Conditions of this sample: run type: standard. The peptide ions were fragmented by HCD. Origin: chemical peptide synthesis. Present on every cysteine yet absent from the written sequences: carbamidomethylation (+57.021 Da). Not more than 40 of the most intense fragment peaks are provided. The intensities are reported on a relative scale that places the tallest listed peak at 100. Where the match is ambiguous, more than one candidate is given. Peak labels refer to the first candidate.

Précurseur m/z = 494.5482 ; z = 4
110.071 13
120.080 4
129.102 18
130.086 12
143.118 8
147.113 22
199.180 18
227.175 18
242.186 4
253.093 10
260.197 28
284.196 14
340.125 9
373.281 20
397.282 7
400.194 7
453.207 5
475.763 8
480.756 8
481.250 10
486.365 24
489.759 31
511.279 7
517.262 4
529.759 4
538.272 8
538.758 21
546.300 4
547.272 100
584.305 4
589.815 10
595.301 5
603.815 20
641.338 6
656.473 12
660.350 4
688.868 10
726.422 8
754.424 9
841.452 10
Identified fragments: immonium H at 110.071; y1-H2O at 129.102; y1-NH3 at 130.086; y1 at 147.113; int(LL-CO) at 199.180; int(LL) at 227.175; y2-H2O at 242.186; int(HD) at 253.093; y2 at 260.197; int(LLG) at 284.196; int(SHD) at 340.125; y3 at 373.281; int(LLGI) at 397.282; b3 at 400.194; int(LSHD) at 453.207; b8-H2O++ at 480.756; b8-NH3++ at 481.250; y4 at 486.365; b8++ at 489.759; b9-H2O++ at 538.272; b9-NH3++ at 538.758; b9++ at 547.272; b10-NH3++ at 595.301; b10++ at 603.815; b5 at 641.338; y6 at 656.473; b11++ at 660.350; b12++ at 688.868; a6 at 726.422; b6 at 754.424; b7 at 841.452
Possible peptides:
- DQRLQLSHDLLGILLLK 99%
Modified residues: none
Monoisotopic mass: 1974.1626 Da
Intensity explained: 90%
Bond coverage: 13 of 16
Measured neutral mass: 1974.164 Da